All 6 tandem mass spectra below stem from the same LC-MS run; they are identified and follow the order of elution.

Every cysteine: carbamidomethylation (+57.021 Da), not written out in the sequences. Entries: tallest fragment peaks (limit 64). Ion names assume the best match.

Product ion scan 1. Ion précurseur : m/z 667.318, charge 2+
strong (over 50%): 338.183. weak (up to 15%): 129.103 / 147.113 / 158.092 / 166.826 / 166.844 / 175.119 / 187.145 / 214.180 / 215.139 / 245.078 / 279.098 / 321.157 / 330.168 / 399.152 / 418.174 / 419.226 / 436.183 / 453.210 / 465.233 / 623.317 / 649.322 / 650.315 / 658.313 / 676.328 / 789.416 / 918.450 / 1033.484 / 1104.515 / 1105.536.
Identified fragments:
m/z 658.313: b6
m/z 789.416: y7
m/z 676.328: y6
m/z 1104.515: y10
m/z 918.450: y8
m/z 1033.484: y9
m/z 399.152: b4-NH3
m/z 419.226: y4
m/z 129.103: y1-H2O
m/z 147.113: y1
Top candidate: QTADELEQSGQK
Est. probability: 90%

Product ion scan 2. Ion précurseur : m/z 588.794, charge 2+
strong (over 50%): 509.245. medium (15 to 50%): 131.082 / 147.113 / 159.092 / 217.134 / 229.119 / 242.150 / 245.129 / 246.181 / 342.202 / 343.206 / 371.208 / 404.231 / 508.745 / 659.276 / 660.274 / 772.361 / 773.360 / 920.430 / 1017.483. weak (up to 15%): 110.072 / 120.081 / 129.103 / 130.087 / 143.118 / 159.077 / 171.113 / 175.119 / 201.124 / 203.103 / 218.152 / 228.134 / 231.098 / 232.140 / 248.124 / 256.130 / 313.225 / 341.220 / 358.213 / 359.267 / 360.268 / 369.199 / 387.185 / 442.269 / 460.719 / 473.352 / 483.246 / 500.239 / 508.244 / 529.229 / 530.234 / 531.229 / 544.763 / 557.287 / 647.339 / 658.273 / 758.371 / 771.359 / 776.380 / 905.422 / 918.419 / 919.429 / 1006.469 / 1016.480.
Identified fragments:
m/z 246.181: y2
m/z 147.113: y1
m/z 129.103: y1-H2O
m/z 776.380: y7
m/z 143.118: a2
m/z 1006.469: y9
m/z 905.422: y8
m/z 171.113: b2
m/z 130.087: y1-NH3
m/z 647.339: y6
m/z 758.371: y7-H2O
Top candidate: GLTEEESNAVK
Est. probability: 90%
Looks chimeric with: SAPFIECHGR, 2+, precursor 587.28. Ions: b2 159.077, y1 175.119, y2 232.140, b3 256.130, y3 369.199, y4 529.229, y5 658.273, y6 771.359

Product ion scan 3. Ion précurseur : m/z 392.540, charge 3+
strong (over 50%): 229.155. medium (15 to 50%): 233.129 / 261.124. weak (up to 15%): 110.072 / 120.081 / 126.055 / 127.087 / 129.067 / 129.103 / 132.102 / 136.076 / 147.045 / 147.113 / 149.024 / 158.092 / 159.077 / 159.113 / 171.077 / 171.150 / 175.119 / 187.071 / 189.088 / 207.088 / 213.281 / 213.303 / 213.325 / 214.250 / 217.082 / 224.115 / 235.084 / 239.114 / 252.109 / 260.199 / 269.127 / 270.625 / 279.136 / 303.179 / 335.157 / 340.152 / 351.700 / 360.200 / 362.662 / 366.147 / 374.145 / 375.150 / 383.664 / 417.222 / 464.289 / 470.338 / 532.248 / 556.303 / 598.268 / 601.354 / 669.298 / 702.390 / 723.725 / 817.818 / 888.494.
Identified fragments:
m/z 375.150: b4
m/z 120.081: imm F
m/z 110.072: imm H
m/z 702.390: y6
m/z 189.088: a2
m/z 129.103: y1-H2O
m/z 464.289: y4
m/z 217.082: b2
m/z 601.354: y5
m/z 351.700: y6^2+
m/z 147.113: y1
m/z 888.494: y8
Top candidate: TDASVTHIGFK
Est. probability: 90%

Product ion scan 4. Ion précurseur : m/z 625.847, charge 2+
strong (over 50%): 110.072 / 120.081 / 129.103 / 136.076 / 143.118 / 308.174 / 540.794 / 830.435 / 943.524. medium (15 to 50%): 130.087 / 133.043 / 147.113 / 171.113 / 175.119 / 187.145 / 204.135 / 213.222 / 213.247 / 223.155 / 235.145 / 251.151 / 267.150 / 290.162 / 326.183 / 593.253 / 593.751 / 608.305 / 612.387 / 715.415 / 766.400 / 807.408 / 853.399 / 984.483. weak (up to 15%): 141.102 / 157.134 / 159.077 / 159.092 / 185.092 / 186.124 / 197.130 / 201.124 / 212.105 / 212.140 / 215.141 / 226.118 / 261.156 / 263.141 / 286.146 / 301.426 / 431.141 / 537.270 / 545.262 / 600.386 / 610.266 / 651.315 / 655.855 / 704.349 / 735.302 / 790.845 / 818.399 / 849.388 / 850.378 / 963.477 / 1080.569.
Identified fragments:
m/z 540.794: y9^2+
m/z 830.435: y7
m/z 110.072: imm H
m/z 943.524: y8
m/z 143.118: a2
m/z 308.174: b3
m/z 175.119: y1
m/z 171.113: b2
m/z 715.415: y6
m/z 290.162: b3-H2O
m/z 600.386: y5
m/z 1080.569: y9
m/z 651.315: b6
Top candidate: AVHLDDVVVQR
Est. probability: 99%

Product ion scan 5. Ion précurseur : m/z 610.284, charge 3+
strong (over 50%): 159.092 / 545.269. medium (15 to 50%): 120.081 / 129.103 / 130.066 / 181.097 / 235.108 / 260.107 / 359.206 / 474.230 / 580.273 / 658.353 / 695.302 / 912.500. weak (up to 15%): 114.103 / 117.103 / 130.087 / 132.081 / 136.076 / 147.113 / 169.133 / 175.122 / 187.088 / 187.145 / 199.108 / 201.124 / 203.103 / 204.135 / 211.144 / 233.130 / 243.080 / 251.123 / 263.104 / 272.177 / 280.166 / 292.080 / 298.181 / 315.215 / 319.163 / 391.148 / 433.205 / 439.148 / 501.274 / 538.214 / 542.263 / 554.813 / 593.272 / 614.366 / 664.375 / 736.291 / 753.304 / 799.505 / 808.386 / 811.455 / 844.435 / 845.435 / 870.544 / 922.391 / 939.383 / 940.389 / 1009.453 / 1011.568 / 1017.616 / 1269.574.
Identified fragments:
m/z 235.108: a2
m/z 120.081: imm F
m/z 695.302: y6
m/z 580.273: y5
m/z 129.103: y1-H2O
m/z 136.076: imm Y
m/z 1269.574: y11
m/z 433.205: y4
m/z 130.087: y1-NH3
m/z 204.135: y2
m/z 808.386: y7
m/z 263.104: b2
m/z 147.113: y1
m/z 1009.453: y9
m/z 542.263: b5-H2O
m/z 319.163: y3
Top candidate: DFPTVPYSNLDFNDGK
Est. probability: 99%

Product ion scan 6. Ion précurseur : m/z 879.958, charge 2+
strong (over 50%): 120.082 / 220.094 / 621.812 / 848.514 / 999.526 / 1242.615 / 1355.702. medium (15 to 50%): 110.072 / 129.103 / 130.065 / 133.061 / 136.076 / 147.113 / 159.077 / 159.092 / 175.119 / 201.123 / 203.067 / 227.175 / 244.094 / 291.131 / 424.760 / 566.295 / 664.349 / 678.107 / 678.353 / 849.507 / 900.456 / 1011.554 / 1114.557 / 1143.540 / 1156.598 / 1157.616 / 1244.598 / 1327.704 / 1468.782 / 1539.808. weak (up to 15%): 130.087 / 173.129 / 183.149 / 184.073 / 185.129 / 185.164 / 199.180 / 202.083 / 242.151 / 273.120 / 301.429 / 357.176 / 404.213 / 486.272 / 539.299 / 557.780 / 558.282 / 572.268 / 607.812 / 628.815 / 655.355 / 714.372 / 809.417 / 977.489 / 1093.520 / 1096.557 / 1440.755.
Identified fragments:
m/z 1242.615: b10
m/z 1355.702: b11
m/z 220.094: y2
m/z 999.526: b8
m/z 621.812: b10^2+
m/z 1114.557: b9
m/z 133.061: y1
m/z 1468.782: b12
m/z 1327.704: a11
m/z 678.353: b11^2+
m/z 244.094: internal DQ
m/z 203.067: y2-NH3
m/z 159.092: imm W
m/z 900.456: b7
m/z 291.131: y3
m/z 201.123: b2
m/z 1539.808: b13
m/z 159.077: internal AS
m/z 1143.540: y10-NH3
m/z 227.175: internal IL
m/z 185.129: internal LA
m/z 202.083: y2-H2O
m/z 404.213: y4
m/z 558.282: b9^2+ 13C
m/z 357.176: internal DQI
m/z 1096.557: b9-H2O
m/z 557.780: b9^2+
m/z 273.120: y3-H2O
m/z 173.129: a2
m/z 714.372: b6
m/z 199.180: internal IL-CO
m/z 242.151: internal QI
Top candidate: VTELRDWVDQILASN
Est. probability: 99%

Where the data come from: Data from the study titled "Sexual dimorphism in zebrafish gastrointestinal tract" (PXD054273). This one is from Danio rerio. Conditions of this sample: material: gastrointestinal tract. The digestion used trypsin. Precursors were fragmented using HCD; instrument: Q Exactive HF.